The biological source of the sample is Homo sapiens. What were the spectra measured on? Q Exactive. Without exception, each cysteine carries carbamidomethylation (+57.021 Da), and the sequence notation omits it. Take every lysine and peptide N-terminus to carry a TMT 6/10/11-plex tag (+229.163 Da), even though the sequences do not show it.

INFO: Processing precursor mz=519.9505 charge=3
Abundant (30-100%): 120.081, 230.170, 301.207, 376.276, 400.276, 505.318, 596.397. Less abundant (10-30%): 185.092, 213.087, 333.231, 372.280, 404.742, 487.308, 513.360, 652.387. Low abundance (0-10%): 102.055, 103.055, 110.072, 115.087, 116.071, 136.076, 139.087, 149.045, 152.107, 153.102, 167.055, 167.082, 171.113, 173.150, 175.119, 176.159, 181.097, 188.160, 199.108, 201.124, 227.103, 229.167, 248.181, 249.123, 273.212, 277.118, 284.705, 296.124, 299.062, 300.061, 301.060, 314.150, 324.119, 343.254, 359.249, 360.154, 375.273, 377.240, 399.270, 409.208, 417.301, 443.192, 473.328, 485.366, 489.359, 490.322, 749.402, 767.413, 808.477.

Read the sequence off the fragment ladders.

Since the precursor at m/z 519.9505 has charge 3+, its neutral mass is 1556.830 Da.

The y series goes from the C-terminus, and its starting value is water plus a proton (19.018):
y1 376.276: +357.258 = K(+229.16)
y2 505.318: +129.042 = E
y3 652.387: +147.069 = F
y4 767.413: +115.026 = D
Last y ion to whole peptide (MH+): 790.42 = residues not identified by this step

The b series goes from the N-terminus, and its starting value is a proton (1.007):
b1 301.207: +300.200 = A with the terminal +229.16
b2 400.276: +99.069 = V
b3 513.360: +113.084 = L/I

The complement of y 767.413 lies 278.07 from b 513.360: possibly D + Y, or M + M(+15.99) (order not shown)

Reading, N- to C-terminus: AVL[gap 278.07]DFEK (unresolved stretches are given as masses). Any L could be I.

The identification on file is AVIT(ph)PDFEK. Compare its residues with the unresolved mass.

278.07: T(ph)P, 278.067 by calculation
Total: 1556.826 Da calculated, 1556.830 Da from the precursor.

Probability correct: 99%
Annotation:
ion	m/z
immonium E	102.055
immonium F	120.081
int(PD-CO)	185.092
int(PD)	213.087
tag ion	230.170
int(FE-CO)	249.123
a1	273.212
int(FE)	277.118
b1	301.207
y1-NH3	359.249
int(PDF)	360.154
a2	372.280
y1	376.276
b2	400.276
a3	485.366
y2-H2O	487.308
y2	505.318
b3	513.360
b4-H3PO4	596.397
y3	652.387
y4-H2O	749.402
y4	767.413
b6-H3PO4	808.477